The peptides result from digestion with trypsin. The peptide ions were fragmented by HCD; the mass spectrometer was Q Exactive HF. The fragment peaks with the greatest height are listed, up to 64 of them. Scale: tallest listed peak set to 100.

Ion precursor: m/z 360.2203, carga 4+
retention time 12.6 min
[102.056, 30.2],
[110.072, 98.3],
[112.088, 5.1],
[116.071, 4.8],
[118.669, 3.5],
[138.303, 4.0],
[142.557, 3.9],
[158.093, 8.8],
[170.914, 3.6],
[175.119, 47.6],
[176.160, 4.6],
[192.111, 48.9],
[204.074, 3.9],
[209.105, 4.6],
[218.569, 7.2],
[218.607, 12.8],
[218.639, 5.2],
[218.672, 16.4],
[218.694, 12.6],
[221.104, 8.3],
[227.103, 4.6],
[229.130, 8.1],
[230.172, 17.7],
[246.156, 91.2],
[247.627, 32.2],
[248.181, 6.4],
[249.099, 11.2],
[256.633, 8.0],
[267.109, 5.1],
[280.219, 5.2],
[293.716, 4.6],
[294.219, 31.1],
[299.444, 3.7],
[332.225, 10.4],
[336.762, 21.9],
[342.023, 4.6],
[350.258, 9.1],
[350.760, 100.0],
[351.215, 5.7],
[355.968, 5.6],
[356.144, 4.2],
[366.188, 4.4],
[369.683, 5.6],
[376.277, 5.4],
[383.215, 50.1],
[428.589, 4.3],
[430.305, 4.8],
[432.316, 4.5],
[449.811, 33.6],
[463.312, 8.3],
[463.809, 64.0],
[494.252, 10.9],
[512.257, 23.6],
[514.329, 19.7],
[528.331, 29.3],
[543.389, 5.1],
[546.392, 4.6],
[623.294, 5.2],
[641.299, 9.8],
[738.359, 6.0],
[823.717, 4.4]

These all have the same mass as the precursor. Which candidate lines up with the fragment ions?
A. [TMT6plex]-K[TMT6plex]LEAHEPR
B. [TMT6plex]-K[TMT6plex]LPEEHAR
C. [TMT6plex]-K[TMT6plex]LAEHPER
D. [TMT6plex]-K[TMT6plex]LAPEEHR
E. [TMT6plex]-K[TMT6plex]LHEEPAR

It is B, [TMT6plex]-K[TMT6plex]LPEEHAR. Matched b and y fragment ions: 5 for A, 13 for B, 5 for C, 5 for D and 6 for E.

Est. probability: 99%
Interpreted peaks: b2++ = 350.760; immonium H = 110.072; y2 = 246.156; b4++ = 463.809; y3 = 383.215; y3++ = 192.111; y1 = 175.119; y4-H2O++ = 247.627; b1++ = 294.219; immonium E = 102.056; b5++ = 528.331; y4 = 512.257; intact tag = 230.172; internal EH-H2O = 249.099; y4-H2O = 494.252; y5 = 641.299; y1-NH3 = 158.093; y2-NH3 = 229.130; y4++ = 256.633; y6 = 738.359; precursor-NH3++++ = 355.968; y6++ = 369.683; y5-H2O = 623.294; internal EH = 267.109; immonium R-NH3 = 112.088; internal PE = 227.103; internal HA = 209.105; y3-NH3 = 366.188; internal PEE = 356.144